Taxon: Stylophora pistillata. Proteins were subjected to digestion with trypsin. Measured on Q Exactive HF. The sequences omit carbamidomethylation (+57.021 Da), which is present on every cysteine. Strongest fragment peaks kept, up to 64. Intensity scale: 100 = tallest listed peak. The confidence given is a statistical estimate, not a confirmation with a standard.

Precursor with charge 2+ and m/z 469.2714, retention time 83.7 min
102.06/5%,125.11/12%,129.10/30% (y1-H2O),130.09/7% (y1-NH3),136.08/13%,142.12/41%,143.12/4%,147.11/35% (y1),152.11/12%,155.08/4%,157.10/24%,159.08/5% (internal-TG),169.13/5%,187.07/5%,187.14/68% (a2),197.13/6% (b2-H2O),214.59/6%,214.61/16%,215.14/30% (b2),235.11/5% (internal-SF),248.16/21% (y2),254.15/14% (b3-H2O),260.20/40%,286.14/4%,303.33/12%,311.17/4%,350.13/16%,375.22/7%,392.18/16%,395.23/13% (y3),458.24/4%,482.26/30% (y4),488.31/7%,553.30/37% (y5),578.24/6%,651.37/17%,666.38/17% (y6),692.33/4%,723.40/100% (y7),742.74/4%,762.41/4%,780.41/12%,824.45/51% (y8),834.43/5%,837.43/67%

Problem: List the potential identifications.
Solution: LTGLASFTK (0.99)

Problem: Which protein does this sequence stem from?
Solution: Polycystic kidney disease protein 1-like 1 (PKD1L1, A0A2B4SPA5), residues 706 to 714.

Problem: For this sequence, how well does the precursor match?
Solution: The computed m/z is 469.2713; the error is therefore +0.2 ppm.